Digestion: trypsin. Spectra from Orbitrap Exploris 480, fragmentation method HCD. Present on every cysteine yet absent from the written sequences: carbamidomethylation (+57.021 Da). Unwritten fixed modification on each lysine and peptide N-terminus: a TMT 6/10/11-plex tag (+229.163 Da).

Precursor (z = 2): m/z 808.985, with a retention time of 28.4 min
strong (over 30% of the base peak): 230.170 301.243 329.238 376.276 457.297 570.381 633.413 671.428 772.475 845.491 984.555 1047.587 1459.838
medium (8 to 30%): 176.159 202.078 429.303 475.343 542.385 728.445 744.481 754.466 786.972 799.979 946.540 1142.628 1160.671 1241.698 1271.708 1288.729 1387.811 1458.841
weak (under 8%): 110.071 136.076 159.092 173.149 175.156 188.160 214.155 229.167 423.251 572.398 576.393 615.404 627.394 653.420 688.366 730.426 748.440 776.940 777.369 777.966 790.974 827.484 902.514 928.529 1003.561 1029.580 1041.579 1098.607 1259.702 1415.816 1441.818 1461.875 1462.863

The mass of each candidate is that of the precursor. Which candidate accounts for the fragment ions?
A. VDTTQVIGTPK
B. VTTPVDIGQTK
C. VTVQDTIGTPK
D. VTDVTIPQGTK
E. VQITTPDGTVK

Answer: E
A count of matched b and y ions gives 5 for A, 4 for B, 5 for C, 4 for D and 20 for E.

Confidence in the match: almost certain, 99%
Assignments:
m/z 230.170: intact tag
m/z 301.243: a1
m/z 329.238: b1
m/z 376.276: y1
m/z 423.251: y6(2+)
m/z 429.303: a2
m/z 457.297: b2
m/z 475.343: y2
m/z 542.385: a3
m/z 570.381: b3
m/z 576.393: y3
m/z 615.404: y4-H2O
m/z 633.413: y4
m/z 653.420: b4-H2O
m/z 671.428: b4
m/z 730.426: y5-H2O
m/z 744.481: a5
m/z 748.440: y5
m/z 754.466: b5-H2O
m/z 772.475: b5
m/z 799.979: prec-H2O(2+)
m/z 827.484: y6-H2O
m/z 845.491: y6
m/z 928.529: y7-H2O
m/z 946.540: y7
m/z 984.555: b7
m/z 1029.580: y8-H2O
m/z 1041.579: b8
m/z 1047.587: y8
m/z 1142.628: b9
m/z 1160.671: y9
m/z 1241.698: b10
m/z 1271.708: y10-NH3
m/z 1288.729: y10